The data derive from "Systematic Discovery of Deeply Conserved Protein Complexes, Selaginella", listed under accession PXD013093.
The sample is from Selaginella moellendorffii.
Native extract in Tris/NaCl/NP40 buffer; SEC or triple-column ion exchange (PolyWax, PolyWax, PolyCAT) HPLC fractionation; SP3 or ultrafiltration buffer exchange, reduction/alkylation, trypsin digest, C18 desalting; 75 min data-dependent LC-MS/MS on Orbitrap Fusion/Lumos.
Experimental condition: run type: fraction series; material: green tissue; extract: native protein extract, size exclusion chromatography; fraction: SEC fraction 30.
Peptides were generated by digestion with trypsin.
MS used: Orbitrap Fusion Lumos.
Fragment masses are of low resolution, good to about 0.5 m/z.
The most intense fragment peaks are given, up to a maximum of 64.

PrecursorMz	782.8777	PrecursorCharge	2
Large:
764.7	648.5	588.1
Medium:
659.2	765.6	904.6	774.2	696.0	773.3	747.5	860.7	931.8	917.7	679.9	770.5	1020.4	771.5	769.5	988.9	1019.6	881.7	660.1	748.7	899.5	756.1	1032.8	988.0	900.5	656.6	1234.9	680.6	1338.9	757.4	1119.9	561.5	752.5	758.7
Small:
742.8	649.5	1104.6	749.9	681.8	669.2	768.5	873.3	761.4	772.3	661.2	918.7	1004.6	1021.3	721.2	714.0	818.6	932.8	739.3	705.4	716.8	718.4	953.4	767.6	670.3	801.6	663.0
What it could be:
* NSEDSTALVSWLDK - secure, 99%
Modified residues: none
Molecular formula: C67H105N17O26
Precursor error: -0.5 ppm
Intensity explained: 27%
Bonds covered: 8 of 13
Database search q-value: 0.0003
Residues the ladder does not order: N1-E3, W11-K14
Fragment matches: {"561.5": "y(4)", "648.5": "y(5)", "649.5": "y(5) 13C", "705.4": "b(7)", "747.5": "y(6)", "774.2": "precursor-H2O++", "801.6": "b(8)-NH3", "818.6": "b(8)", "860.7": "y(7)", "917.7": "b(9)", "918.7": "b(9) 13C", "931.8": "y(8)", "932.8": "y(8) 13C", "1004.6": "b(10)", "1032.8": "y(9)", "1119.9": "y(10)", "1234.9": "y(11)"}